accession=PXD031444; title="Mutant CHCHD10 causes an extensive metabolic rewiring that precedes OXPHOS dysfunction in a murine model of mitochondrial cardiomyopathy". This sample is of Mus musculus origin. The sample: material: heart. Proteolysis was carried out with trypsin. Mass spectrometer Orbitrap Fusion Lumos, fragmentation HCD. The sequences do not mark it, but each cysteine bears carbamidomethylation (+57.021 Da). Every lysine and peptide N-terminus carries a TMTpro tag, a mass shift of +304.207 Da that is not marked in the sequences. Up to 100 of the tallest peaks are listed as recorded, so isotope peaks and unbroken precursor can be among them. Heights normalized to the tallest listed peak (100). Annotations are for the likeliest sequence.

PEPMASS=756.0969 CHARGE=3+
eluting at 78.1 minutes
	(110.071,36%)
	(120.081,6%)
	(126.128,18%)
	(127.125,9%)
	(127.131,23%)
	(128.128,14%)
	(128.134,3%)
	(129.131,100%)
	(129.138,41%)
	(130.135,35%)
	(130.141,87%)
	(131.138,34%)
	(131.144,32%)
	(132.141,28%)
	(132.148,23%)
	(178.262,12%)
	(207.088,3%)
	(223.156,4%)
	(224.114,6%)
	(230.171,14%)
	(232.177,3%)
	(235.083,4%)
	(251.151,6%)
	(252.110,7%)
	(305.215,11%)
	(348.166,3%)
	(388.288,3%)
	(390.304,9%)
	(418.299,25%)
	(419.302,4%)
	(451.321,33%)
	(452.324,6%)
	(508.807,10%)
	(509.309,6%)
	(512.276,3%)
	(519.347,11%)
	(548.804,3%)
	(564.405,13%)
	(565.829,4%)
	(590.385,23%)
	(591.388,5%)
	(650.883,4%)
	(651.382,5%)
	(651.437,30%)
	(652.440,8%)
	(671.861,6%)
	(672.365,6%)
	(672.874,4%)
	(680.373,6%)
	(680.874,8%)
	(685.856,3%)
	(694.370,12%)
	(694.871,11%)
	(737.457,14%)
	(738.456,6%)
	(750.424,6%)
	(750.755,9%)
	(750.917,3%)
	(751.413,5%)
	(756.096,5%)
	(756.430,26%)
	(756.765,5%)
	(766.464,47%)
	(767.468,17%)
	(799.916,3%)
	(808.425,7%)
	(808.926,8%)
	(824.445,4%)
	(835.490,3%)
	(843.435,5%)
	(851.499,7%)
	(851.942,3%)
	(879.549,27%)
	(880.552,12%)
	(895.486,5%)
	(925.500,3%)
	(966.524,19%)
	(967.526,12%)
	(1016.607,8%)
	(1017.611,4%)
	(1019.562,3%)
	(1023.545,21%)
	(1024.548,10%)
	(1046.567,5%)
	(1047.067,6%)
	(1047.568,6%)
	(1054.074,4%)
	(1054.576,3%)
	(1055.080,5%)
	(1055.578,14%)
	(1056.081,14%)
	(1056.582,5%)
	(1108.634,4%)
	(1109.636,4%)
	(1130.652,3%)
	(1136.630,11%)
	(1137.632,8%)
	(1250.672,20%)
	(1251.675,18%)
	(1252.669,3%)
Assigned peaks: 451.32 y1+; 564.41 y2+; 651.44 y3+; 766.46 y4+; 879.55 y5+; 1016.61 y6+; 508.81 y6++; 1130.65 y7+; 565.83 y7++; 650.88 y9++; 418.30 b1+; 519.35 b2+; 590.39 b3+; 737.46 b4+; 851.50 b5+; 966.52 b6+; 1023.55 b7+; 1136.63 b8+; 1250.67 b9+; 694.37 b10++; 808.43 b12++; 851.94 b13++; 685.86 b10-NH3++; 799.92 b12-NH3++; 843.44 b13-NH3++; 390.30 a1+; 1108.63 a8+; 750.42 parent-NH3+++; 756.10 parent+++; 223.16 internal HL-CO; 224.11 internal NH-CO; 251.15 internal HL; 252.11 internal NH; 110.07 immonium H; 120.08 immonium F; 305.22 cleaved tag; 126.13 tag reporter; 127.13 tag reporter; 127.13 tag reporter; 128.13 tag reporter; 128.13 tag reporter; 129.13 tag reporter; 129.14 tag reporter; 130.14 tag reporter; 130.14 tag reporter; 131.14 tag reporter; 131.14 tag reporter; 132.14 tag reporter; 132.15 tag reporter; 419.30 b1+ 13C; 452.32 y1+ 13C; 509.31 y6++ 13C; 591.39 b3+ 13C; 651.38 y9++ 13C; 652.44 y3+ 13C; 694.87 b10++ 13C; 738.46 b4+ 13C; 750.76 parent-NH3+++ 13C; 767.47 y4+ 13C; 808.93 b12++ 13C; 880.55 y5+ 13C; 967.53 b6+ 13C; 1017.61 y6+ 13C; 1024.55 b7+ 13C; 1109.64 a8+ 13C; 1137.63 b8+ 13C; 1251.68 b9+ 13C; 1252.67 b9+ 13C2
Candidates:
1. ITAFNDGLNHLDSLK	0.99
Chemical formula: C89[13C]14H166N22[15N]4O30; Theoretical neutral mass: 2265.2614 Da; Error: +3.3 ppm; Bonds covered: 14 of 14; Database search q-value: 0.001; Peptide ends: one end was not made by the enzyme